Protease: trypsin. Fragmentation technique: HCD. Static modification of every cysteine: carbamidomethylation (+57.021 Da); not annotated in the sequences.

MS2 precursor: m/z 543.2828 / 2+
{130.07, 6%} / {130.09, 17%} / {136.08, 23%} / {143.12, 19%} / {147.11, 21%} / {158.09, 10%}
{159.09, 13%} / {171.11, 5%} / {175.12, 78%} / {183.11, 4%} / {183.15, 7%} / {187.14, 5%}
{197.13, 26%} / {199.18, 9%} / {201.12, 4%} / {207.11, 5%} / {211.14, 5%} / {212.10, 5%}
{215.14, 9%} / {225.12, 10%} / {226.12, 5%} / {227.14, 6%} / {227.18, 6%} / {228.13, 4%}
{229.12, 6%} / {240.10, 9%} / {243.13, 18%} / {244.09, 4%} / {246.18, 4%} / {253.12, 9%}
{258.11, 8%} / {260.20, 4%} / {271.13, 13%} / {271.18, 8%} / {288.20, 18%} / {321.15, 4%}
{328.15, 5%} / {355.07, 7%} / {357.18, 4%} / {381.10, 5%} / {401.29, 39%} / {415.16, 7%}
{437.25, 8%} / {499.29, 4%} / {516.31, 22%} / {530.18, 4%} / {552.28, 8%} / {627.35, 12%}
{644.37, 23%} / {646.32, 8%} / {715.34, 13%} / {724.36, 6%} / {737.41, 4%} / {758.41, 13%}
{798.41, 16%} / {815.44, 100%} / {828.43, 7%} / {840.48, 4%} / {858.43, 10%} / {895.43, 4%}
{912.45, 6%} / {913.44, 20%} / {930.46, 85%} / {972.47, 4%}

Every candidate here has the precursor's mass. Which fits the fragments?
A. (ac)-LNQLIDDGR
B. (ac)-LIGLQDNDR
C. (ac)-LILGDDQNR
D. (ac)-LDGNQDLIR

The peptide is (ac)-LDGNQDLIR (D). Count the b and y ions that match: 2 for A, 2 for B, 2 for C and 10 for D.

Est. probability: 0.99
Assigned peaks:
158.09: y1-NH3
175.12: y1
199.18: LI-CO internal
201.12: DL-CO internal
227.18: LI internal
229.12: DL internal
243.13: a2
244.09: QD internal
253.12: b2-H2O
271.13: b2
271.18: y2-NH3
288.20: y2
328.15: b3
357.18: QDL internal
401.29: y3
415.16: DGNQ internal
499.29: y4-NH3
516.31: y4
627.35: y5-NH3
644.37: y5
758.41: y6
798.41: y7-NH3
815.44: y7
912.45: y8-H2O
913.44: y8-NH3
930.46: y8